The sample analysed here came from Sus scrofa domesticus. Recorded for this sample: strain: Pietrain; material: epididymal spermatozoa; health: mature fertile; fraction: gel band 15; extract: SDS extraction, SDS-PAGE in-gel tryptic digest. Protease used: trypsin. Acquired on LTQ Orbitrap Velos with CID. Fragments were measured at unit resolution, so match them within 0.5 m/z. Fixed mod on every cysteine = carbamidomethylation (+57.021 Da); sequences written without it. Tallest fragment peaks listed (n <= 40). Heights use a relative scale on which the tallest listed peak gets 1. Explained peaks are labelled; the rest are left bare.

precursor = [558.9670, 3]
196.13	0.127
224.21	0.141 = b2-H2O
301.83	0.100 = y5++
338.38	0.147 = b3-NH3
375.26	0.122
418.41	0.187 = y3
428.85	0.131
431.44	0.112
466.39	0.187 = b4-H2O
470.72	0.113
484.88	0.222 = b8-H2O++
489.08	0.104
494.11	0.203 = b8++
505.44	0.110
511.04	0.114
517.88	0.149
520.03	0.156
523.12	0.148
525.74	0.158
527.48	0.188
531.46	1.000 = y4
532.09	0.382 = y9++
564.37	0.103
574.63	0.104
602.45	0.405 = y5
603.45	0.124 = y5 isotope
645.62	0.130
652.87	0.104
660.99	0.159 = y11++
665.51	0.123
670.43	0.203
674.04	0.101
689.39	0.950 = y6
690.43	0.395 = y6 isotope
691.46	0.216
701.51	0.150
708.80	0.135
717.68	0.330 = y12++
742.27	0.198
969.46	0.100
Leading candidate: QLIEKM[+15.9949]NLSAIQDR - 99%
Calculated monoisotopic mass: 1673.8771 Da | Error: +1.3 ppm | Matched intensity: 59% | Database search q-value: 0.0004 | Source protein: alpha-1,2-Mannosidase (EDEM1, A0A8D1E1H9) | Location: 142-155 | Taxon: Sus scrofa | Precursor neutral mass: 1673.879 Da